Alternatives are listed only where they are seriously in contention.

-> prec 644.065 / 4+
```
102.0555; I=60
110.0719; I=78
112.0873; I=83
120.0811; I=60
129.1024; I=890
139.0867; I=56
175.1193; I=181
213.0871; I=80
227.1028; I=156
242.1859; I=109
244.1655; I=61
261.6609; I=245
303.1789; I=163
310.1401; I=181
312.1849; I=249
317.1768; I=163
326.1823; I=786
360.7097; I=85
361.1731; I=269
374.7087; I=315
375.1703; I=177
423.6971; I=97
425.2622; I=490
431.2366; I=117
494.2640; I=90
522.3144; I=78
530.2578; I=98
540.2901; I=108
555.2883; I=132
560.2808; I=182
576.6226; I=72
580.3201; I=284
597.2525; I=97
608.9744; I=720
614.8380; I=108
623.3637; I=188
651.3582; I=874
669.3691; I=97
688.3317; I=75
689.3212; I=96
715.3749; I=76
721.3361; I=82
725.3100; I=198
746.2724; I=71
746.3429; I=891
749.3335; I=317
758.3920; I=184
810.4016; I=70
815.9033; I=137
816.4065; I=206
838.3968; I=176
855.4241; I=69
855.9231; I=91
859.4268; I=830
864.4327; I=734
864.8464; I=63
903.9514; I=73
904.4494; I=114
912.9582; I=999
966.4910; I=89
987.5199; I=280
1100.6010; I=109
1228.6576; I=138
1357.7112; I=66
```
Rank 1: RKAS(ph)PEPPDSAEGALKLGEEQQR (0.99)
Elemental formula: C104H174N33O41P; Bonds covered: 15 of 22; Protein's organism: Homo sapiens
Peak annotations: 175.1193 [y1 +R] | 303.1789 [y2 +Q] | 431.2366 [y3 +Q] | 560.2808 [y4 +E] | 689.3212 [y5 +E] | 746.3429 [y6 +G] | 859.4268 [y7 +L] | 987.5199 [y8 +K] | 494.2640 [y8++] | 1100.6010 [y9 +L] | 1228.6576 [y11 +GA] | 614.8380 [y11++] | 1357.7112 [y12 +E] | 758.3920 [y14++ +SA] | 815.9033 [y15++ +D] | 864.4327 [y16++ +P] | 576.6226 [y16+++] | 912.9582 [y17++ +P] | 608.9744 [y17+++] | 749.3335 [b6] | 375.1703 [b6++] | 423.6971 [b7++ +P] | 855.4241 [y16-H2O++] | 855.9231 [y16-NH3++] | 903.9514 [y17-H2O++] | 904.4494 [y17-NH3++] | 425.2622 [b4-H3PO4] | 522.3144 [b5-H3PO4] | 261.6609 [b5-H3PO4++] | 651.3582 [b6-H3PO4] | 326.1823 [b6-H3PO4++] | 374.7087 [b7-H3PO4++] | 688.3317 [b14-H3PO4++] | 721.3361 [a6] | 213.0871 [int(PD)] | 227.1028 [int(PE)] | 242.1859 [int(LK)] | 310.1401 [int(PPD)] | 597.2525 [int(PPDSAE)] | 102.0555 [immonium E] | 112.0873 [immonium R-NH3] | 816.4065 [y15++ isotope]

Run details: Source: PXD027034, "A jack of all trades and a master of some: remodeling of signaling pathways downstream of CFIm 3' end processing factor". The analysed material came from Homo sapiens. Measurements were performed with Q Exactive HF as the instrument.